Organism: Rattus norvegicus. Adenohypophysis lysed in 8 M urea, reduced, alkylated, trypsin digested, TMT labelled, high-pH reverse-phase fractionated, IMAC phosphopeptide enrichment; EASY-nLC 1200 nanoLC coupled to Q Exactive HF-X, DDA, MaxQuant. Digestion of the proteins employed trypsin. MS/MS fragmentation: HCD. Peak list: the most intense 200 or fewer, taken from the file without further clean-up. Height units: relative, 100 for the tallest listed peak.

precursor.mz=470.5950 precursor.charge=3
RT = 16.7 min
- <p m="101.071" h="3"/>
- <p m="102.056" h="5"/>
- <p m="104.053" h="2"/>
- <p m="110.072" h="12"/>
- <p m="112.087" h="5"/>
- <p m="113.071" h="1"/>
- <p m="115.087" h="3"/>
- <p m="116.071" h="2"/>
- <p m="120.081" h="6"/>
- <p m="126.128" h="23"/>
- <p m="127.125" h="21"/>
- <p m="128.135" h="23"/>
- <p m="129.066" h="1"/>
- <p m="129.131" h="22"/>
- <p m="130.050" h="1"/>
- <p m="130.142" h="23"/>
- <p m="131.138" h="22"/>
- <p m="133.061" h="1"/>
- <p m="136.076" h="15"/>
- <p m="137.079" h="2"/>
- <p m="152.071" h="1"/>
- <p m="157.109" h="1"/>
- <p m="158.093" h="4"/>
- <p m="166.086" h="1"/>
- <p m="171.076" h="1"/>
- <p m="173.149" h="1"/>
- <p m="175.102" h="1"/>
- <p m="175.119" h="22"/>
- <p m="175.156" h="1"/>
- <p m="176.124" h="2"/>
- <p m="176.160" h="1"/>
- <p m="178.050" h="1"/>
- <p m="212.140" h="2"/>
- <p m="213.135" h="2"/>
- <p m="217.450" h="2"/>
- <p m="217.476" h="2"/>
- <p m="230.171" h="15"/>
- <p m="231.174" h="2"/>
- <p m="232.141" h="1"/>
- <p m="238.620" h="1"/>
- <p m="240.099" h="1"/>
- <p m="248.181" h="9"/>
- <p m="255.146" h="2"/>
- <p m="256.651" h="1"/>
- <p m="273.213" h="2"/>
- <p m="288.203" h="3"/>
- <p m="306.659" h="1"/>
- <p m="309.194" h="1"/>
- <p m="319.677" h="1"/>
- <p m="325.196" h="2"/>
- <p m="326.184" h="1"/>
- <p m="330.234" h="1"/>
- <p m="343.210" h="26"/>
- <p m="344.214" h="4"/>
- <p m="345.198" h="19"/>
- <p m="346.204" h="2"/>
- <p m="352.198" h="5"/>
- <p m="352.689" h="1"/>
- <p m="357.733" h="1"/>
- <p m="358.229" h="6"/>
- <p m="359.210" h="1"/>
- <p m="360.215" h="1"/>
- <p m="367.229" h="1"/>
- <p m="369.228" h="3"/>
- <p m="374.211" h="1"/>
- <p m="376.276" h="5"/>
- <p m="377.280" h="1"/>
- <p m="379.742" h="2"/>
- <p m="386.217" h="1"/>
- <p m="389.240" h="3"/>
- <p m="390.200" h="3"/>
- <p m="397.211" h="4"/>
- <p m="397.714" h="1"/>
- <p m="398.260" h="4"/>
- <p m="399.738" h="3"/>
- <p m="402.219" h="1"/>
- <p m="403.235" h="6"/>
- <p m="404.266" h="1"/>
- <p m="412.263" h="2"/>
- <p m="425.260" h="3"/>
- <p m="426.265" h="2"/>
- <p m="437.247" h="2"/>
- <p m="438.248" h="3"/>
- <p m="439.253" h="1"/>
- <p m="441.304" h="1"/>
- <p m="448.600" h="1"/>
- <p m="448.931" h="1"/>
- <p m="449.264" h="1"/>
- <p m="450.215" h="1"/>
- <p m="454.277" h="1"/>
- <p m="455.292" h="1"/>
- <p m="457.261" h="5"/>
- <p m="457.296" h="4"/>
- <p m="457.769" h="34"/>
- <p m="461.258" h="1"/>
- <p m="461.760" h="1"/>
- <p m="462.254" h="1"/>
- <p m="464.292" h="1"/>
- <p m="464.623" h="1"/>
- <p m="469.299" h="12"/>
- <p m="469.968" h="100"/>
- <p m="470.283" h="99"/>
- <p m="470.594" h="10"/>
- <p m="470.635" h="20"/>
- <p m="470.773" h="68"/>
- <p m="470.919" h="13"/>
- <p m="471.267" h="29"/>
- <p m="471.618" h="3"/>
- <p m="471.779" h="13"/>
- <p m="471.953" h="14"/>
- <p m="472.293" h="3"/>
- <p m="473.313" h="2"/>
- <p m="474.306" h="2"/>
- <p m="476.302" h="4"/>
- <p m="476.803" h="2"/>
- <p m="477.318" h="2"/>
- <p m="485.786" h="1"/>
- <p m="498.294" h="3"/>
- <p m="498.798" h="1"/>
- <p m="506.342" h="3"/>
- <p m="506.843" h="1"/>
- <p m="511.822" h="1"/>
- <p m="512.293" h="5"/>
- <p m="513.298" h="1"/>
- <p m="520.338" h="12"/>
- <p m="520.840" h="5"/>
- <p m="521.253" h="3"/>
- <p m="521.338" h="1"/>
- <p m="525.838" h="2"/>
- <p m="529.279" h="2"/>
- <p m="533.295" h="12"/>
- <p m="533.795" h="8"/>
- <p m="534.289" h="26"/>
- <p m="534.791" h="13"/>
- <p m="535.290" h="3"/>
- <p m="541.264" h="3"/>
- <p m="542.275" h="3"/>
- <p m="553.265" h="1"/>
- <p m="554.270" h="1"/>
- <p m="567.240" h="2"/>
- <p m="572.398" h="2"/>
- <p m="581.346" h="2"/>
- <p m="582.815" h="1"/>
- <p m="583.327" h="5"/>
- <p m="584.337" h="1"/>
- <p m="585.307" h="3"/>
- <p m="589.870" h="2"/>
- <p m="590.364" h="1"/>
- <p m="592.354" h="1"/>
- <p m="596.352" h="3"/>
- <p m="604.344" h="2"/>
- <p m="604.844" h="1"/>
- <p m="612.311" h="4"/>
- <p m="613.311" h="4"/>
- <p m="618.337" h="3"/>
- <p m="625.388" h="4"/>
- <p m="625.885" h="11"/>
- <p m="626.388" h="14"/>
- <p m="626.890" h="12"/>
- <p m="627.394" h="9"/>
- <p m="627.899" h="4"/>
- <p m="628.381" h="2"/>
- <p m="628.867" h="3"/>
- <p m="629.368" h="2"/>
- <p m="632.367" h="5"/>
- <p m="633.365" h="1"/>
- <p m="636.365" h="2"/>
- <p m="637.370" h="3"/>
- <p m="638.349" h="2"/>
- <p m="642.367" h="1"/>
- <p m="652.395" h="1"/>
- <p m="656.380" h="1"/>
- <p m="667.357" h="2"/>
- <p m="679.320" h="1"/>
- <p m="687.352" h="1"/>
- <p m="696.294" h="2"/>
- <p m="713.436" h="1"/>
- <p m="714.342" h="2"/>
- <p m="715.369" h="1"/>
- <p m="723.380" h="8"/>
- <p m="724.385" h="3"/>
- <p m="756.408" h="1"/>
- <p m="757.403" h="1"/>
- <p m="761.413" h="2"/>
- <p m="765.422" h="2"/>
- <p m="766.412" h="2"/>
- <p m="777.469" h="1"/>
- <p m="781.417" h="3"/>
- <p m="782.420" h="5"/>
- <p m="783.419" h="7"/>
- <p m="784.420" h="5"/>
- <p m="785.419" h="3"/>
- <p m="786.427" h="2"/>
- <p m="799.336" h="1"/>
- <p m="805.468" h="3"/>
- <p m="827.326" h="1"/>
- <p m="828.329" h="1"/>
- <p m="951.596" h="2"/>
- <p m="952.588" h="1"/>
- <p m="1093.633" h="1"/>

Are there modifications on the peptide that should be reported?
Yes, this peptide has a TMT 6/10/11-plex tag on the N-terminus.

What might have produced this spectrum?
[TMT6plex]-DPSLRPGDPAR
Estimated probability: 90%
Lower-ranked matches: none in contention

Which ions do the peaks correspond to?
R-NH3 immonium at 112.087, reporter at 126.128, reporter at 127.125, reporter at 128.135, reporter at 129.131, reporter at 130.142, reporter at 131.138, y1-H2O at 157.109, y1-NH3 at 158.093, y1 at 175.119, y1 M+1 at 176.124, cleaved tag at 230.171, cleaved tag M+1 at 231.174, y6++ at 306.659, y3-H2O at 325.196, y3-NH3 at 326.184, y3 at 343.210, y3 M+1 at 344.214, b1 at 345.198, b1 M+1 at 346.204, b5++ at 399.738, int(PSLR) at 454.277, precursor+++ at 470.594, b3 at 529.279, y10++ at 533.295, y10++ M+1 at 533.795, b8++ at 534.289, b8++ M+1 at 534.791, b8++ M+2 at 535.290, b9++ at 582.815, y6 at 612.311, b10++ at 618.337, b4 at 642.367

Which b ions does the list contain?
b1, b3, b4, b5, b8, b9 and b10.